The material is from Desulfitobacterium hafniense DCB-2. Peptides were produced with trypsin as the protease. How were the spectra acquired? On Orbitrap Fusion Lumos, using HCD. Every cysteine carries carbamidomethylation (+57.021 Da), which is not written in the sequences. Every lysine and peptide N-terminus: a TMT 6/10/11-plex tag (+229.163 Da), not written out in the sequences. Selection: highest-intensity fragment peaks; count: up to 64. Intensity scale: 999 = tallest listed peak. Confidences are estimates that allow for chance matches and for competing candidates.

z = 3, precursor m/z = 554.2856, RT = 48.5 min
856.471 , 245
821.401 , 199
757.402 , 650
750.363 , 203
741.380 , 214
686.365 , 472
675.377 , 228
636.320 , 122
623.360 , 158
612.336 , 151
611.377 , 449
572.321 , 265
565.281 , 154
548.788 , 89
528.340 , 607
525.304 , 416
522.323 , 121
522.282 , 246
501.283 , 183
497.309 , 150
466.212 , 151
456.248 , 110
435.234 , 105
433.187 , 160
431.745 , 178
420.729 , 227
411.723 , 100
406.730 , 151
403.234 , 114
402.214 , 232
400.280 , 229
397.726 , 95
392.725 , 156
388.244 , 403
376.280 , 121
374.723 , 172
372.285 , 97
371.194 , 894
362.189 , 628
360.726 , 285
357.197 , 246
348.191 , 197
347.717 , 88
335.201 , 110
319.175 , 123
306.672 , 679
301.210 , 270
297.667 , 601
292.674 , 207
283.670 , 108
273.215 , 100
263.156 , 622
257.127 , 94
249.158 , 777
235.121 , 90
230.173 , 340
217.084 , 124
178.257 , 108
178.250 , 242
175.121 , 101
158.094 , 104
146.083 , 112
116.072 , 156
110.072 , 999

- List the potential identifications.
  ASHSEVANAVM(+15.99)SGR
How sure: 99%

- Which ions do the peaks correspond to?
  110.07  imm H
371.19  b5++
306.67  b4++
757.40  y8-CH4SO
362.19  b5-H2O++
263.16  b3++
297.67  b4-H2O++
686.37  y7-CH4SO
525.30  b3
388.24  b2
230.17  intact tag
301.21  b1
572.32  y6-CH4SO
856.47  y9-CH4SO
402.21  y4-CH4SO
420.73  b6++
741.38  b5
750.36  y7
821.40  y8
501.28  y5-CH4SO
565.28  y5
612.34  b4
466.21  y4
497.31  a3
217.08  internal-SE
319.18  y3
636.32  y6
456.25  b7++
158.09  y1-NH3
175.12  y1
273.22  a1
411.72  b6-H2O++
257.13  internal-ANA
548.79  b9++

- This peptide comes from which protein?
  Phosphonate ABC transporter, periplasmic phosphonate-binding protein (Dhaf_1203, B8G146), residues 210 to 223.

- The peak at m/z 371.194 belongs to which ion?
  Peak at m/z 371.194, assigned b5++: the first 5 residues (ASHSE), charge 2+.

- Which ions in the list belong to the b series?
  b1, b2, b3, b4, b5, b6, b7 and b9.